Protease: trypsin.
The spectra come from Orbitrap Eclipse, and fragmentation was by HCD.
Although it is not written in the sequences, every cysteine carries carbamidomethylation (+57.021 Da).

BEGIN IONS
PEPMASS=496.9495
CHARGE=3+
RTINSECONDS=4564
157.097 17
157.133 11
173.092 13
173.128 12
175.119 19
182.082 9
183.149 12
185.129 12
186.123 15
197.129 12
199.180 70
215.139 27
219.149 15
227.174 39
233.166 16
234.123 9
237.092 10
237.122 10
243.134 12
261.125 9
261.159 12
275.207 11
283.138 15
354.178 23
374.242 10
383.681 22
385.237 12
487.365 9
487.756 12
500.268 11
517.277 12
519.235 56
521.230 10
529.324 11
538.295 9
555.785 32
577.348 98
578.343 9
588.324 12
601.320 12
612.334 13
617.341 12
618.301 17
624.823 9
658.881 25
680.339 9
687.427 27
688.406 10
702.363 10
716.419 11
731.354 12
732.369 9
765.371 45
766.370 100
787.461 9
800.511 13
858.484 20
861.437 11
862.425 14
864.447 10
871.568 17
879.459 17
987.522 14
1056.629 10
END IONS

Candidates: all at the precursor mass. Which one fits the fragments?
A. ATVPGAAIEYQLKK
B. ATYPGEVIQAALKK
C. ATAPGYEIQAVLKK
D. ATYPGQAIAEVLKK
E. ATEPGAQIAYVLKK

ATYPGQAIAEVLKK (D). A count of matched b and y ions gives 3 for A, 5 for B, 4 for C, 9 for D and 4 for E.

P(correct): 99%
Fragment ions:
m/z 173.092: b2
m/z 275.207: y2
m/z 385.237: y11+++
m/z 487.365: y4
m/z 577.348: y11++
m/z 658.881: y12++
m/z 687.427: y6
m/z 800.511: y7
m/z 871.568: y8
m/z 1056.629: y10